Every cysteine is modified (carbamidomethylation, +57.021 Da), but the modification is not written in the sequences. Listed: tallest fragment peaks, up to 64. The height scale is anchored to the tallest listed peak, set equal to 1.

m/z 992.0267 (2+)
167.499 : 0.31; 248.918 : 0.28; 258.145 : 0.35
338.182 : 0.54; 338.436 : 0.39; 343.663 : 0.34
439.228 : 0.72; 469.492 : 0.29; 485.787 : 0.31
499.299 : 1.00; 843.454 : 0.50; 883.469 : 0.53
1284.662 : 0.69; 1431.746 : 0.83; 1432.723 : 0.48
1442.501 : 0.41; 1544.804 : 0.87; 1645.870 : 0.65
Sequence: SLHTLFGDK(+27.99)LCAIPNLR (prob. 35%) or none of these (prob. 65%)
Observed mass: 1982.039 Da
Ions assigned:
b3 338.182
b4 439.228
y4 499.299
y7 843.454
y15-NH3^2 883.469
y11 1284.662
y12 1431.746
y13 1544.804
y14 1645.870

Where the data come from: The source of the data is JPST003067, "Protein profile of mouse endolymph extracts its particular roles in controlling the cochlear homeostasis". Sample organism: Mus musculus. Conditions of this sample: strain: C57BL/6J. The protease here was trypsin. Instrument for these spectra: Q Exactive.